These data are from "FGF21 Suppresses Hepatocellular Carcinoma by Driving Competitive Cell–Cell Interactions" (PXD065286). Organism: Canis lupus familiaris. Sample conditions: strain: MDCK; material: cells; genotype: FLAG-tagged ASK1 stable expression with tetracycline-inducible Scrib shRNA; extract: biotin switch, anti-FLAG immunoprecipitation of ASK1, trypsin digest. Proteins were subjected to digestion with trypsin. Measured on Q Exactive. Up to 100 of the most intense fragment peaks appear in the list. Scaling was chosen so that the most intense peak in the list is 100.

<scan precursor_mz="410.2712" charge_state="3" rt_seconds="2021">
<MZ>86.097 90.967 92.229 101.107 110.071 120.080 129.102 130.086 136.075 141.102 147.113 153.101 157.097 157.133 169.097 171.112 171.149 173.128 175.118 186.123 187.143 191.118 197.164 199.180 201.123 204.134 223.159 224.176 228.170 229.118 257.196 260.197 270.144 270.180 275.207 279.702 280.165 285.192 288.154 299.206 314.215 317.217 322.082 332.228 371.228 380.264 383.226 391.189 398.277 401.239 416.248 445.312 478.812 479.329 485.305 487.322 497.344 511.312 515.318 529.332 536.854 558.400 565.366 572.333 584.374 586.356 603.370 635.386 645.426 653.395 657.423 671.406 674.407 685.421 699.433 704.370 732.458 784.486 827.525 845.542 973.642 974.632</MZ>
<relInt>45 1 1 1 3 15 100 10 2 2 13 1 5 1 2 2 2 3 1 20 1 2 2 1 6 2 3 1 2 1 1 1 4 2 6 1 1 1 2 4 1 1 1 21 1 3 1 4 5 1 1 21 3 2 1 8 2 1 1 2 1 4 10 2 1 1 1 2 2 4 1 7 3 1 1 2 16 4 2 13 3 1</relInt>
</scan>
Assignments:
y1+ 147.113
y2+ 275.207
y3+ 332.228
y4+ 445.312
y4++ 223.159
y5+ 558.400
y5++ 279.702
y6+ 645.426
y7+ 732.458
y8+ 845.542
y9+ 973.642
y9++ 487.322
y10++ 536.854
y11++ 565.366
b2+ 157.097
b5+ 497.344
b6+ 584.374
b7+ 671.406
b8+ 784.486
y1-NH3+ 130.086
y2-H2O+ 257.196
y6-H2O++ 314.215
y8-H2O+ 827.525
y9-NH3++ 478.812
b5-H2O+ 479.329
b7-H2O+ 653.395
a2+ 129.102
a3+ 228.170
int(LG) 171.112
int(LS-CO) 173.128
int(GK) 186.123
int(LS) 201.123
int(LSS-H2O) 270.144
int(GVK) 285.192
int(LSS) 288.154
int(LGK) 299.206
int(SLLG) 371.228
int(GVKL) 398.277
int(LSSL) 401.239
int(KLSS) 416.248
imm L/I 86.097
imm K 101.107
Proposed sequence: VGVKLSSLLGKK - confident, 99%
PTMs: none
Theoretical neutral mass: 1227.7915 Da
Error: +0.3 ppm
Bonds covered: 11 of 11
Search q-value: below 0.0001
Source protein: mitogen-activated protein kinase kinase kinase (MAP3K5, A0A8C0M897)
Stretches of unproven order: none